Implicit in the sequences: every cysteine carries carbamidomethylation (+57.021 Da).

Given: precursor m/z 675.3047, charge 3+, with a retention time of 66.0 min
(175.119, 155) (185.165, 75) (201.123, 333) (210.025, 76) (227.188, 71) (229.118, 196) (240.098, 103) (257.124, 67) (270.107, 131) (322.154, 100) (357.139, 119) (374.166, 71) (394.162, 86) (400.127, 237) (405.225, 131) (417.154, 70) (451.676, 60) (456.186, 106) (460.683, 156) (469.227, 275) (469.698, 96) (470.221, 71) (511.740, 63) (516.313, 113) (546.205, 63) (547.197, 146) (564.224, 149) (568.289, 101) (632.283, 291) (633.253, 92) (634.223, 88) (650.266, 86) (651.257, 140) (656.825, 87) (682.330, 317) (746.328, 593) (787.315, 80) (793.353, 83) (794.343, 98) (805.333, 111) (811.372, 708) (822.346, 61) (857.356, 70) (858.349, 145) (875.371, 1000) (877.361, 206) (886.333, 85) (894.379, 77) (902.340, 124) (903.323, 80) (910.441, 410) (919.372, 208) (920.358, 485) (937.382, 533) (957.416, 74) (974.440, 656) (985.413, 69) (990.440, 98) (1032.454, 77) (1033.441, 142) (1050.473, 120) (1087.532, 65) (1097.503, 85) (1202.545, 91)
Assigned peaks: 175.119 = y1 +R, 322.154 = y2 +M[Oxidation], 469.227 = y3 +F, 632.283 = y4 +Y, 746.328 = y5 +N, 875.371 = y6 +E, 974.440 = y7 +V, 1087.532 = y8 +I, 1202.545 = y9 +D, 257.124 = b2 +QQ, 417.154 = b3 +C, 564.224 = b4 +F, 651.257 = b5 +S, 937.382 = b7 +K[Carbamyl]D, 1050.473 = b8 +I, 405.225 = y3-CH4SO, 568.289 = y4-CH4SO, 682.330 = y5-CH4SO, 811.372 = y6-CH4SO, 857.356 = y6-H2O, 858.349 = y6-NH3, 910.441 = y7-CH4SO, 957.416 = y7-NH3, 240.098 = b2-NH3, 400.127 = b3-NH3, 547.197 = b4-NH3, 634.223 = b5-NH3, 805.333 = b6-NH3, 919.372 = b7-H2O, 920.358 = b7-NH3, 460.683 = b7-NH3++, 1032.454 = b8-H2O, 1033.441 = b8-NH3, 201.123 = int(DI-CO), 229.118 = int(DI), 374.166 = int(SK[Carbamyl]D)
Candidate: QQCFSK[Carbamyl]DIVENYFM[Oxidation]R
How sure: 90%
Modifications: carbamylation on K6 and oxidation on M14; Formula: C87H130N24O28S2; Theoretical neutral mass: 2022.8928 Da; Precursor error: -0.3 ppm; Share of listed intensity explained: 77%; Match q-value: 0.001; Protein: Transcription intermediary factor 1-beta (TRIM28, Q13263); Organism: Homo sapiens; Neutral mass: 2022.892 Da; Residues whose order the peaks leave open: none

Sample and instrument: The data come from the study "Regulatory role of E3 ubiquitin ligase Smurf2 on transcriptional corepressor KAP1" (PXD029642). Sample: Homo sapiens. Recorded for this sample: strain: HEK293T; material: cells; genotype: FLAG-KAP1 overexpression. The enzyme used for digestion was trypsin. The instrument in this experiment was Q Exactive; ions were fragmented by HCD.